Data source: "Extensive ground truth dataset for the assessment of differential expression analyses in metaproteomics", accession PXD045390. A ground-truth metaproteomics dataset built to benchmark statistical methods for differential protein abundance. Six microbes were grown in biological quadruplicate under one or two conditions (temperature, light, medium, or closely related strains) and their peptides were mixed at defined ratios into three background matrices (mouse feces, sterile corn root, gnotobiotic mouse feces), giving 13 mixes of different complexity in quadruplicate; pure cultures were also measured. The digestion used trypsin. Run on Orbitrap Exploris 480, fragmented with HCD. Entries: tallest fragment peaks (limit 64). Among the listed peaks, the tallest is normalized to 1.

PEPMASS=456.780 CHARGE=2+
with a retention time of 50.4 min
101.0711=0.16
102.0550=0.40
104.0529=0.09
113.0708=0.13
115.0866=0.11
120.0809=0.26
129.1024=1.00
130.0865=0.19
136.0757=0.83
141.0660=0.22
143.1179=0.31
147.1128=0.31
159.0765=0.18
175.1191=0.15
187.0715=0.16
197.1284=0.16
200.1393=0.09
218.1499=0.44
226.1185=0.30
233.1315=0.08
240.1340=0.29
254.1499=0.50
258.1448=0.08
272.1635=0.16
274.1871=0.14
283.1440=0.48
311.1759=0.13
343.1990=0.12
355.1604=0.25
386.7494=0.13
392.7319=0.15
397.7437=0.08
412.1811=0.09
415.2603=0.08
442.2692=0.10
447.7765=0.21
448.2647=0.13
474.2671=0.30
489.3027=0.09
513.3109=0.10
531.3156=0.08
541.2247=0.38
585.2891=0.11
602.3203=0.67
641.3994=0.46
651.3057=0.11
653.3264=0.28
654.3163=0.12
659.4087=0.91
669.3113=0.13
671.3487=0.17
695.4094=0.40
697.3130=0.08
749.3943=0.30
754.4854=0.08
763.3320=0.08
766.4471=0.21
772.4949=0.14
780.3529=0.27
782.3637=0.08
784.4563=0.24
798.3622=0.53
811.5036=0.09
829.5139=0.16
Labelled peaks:
mz,ion
147.1128,y1
218.1499,y2
811.5036,y8
343.1990,b3
442.2692,b4
695.4094,b7
766.4471,b8
129.1024,y1-H2O
130.0865,y1-NH3
200.1393,y2-H2O
258.1448,y3-NH3
397.7437,y8-NH3²⁺
197.1284,b2-H2O
447.7765,prec-H2O²⁺
448.2647,prec-NH3²⁺
101.0711,Q immonium
Shortlist: {"TIQVVPGAK": "75%", "something unlisted": "25%"}
Measured neutral mass: 911.545 Da